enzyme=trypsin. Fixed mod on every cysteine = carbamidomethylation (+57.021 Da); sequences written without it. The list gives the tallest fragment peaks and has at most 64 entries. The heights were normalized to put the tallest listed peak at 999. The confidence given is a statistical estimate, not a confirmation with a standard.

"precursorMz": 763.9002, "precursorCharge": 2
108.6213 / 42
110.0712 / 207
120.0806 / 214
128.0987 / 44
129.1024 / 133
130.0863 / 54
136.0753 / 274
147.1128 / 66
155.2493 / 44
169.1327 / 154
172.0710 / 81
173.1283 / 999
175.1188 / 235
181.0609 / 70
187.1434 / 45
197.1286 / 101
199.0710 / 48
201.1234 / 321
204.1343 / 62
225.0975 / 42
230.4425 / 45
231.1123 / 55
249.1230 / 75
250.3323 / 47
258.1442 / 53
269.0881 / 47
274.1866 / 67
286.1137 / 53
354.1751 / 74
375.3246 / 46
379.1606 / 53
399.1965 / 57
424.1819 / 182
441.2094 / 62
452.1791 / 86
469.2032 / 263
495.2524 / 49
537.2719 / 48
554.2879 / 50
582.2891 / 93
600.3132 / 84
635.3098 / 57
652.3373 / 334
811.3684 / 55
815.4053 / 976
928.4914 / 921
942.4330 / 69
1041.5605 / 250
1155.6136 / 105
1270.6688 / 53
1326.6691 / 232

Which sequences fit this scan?
SLGNNLLYNTYVR
Confidence: near certain, 99%

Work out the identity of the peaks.
173.1283 [a2], 815.4053 [y6], 928.4914 [y7], 652.3373 [y5], 201.1234 [b2], 136.0753 [imm Y], 469.2032 [b5-NH3], 1041.5605 [y8], 175.1188 [y1], 1326.6691 [y11], 1155.6136 [y9], 582.2891 [b6-NH3], 172.0710 [internal GN], 354.1751 [b4-H2O], 274.1866 [y2], 635.3098 [y5-NH3], 399.1965 [y6-H2O++], 258.1442 [b3], 286.1137 [internal GNN], 379.1606 [internal YNT]

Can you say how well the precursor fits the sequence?
The expected m/z is 763.9017, making the error -2.0 ppm.

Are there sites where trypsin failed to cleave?
None.

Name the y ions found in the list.
y1, y2, y5, y6, y7, y8, y9 and y11.